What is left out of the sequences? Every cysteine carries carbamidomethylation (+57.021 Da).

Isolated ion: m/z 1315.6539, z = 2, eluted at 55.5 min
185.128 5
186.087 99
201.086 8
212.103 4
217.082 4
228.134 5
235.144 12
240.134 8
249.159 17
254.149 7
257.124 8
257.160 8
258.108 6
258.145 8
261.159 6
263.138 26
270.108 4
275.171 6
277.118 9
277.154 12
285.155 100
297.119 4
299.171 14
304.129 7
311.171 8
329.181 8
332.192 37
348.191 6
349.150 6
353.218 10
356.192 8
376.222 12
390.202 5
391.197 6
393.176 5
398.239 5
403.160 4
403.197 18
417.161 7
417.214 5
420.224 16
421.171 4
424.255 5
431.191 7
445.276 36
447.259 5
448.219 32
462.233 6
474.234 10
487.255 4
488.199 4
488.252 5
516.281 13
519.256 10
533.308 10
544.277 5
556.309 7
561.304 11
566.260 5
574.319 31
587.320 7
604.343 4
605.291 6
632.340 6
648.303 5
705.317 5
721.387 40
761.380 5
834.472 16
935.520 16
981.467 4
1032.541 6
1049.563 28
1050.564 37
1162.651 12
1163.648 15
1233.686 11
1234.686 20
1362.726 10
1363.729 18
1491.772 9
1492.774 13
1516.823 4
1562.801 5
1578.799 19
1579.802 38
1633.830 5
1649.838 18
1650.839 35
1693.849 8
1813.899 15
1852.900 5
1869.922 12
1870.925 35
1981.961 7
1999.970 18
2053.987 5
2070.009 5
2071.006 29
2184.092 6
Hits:
* GQVYIAEGYASEEAINTLFELGQK 99%
PTMs: none
Elemental formula: C118H180N28O40
Calculated mass: 2629.2912 Da
Error: +0.8 ppm
Matched intensity: 64%
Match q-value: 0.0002
Stretches of unproven order: G1-Q2, G8-Y9, Q23-K24
Annotation: internal-IA = 185.128 | b2 = 186.087 | internal-AE = 201.086 | internal-SE = 217.082 | internal-QV = 228.134 | internal-VY-CO = 235.144 | internal-YI-CO = 249.159 | a3 = 257.160 | internal-AEG = 258.108 | y2-NH3 = 258.145 | internal-LF = 261.159 | internal-VY = 263.138 | y2 = 275.171 | internal-FE = 277.118 | internal-YI = 277.154 | b3 = 285.155 | internal-AIN = 299.171 | internal-INT-H2O = 311.171 | internal-INT = 329.181 | y3 = 332.192 | internal-YIA = 348.191 | internal-VYI = 376.222 | internal-LFE = 390.202 | internal-QVY = 391.197 | internal-ASEE = 417.161 | a4 = 420.224 | internal-AEGY = 421.171 | b4-NH3 = 431.191 | y4 = 445.276 | internal-VYIA = 447.259 | b4 = 448.219 | a5 = 533.308 | b5-NH3 = 544.277 | y5-H2O = 556.309 | b5 = 561.304 | y5 = 574.319 | a6 = 604.343 | b6 = 632.340 | y6 = 721.387 | b7 = 761.380 | y7 = 834.472 | y8 = 935.520 | b9 = 981.467 | y9-NH3 = 1032.541 | y9 = 1049.563 | y10 = 1162.651 | y10 iso1 = 1163.648 | y11 = 1233.686 | y12 = 1362.726 | y13 = 1491.772 | y13 iso1 = 1492.774 | y14 = 1578.799 | y15 = 1649.838 | y17-NH3 = 1852.900 | y17 = 1869.922 | y19 = 2070.009

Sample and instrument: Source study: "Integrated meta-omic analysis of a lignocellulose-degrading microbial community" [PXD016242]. Conditions of this sample: organism: SEM1b microbial consortium (Ruminiclostridium thermocellum, Coprothermobacter proteolyticus, Methanothermobacter thermautotrophicus and others); material: cells from culture; medium: spruce cellulose medium; time: 13 h. Digestion of the proteins employed trypsin. The fragmentation method was HCD, and the measurements were made on Q Exactive.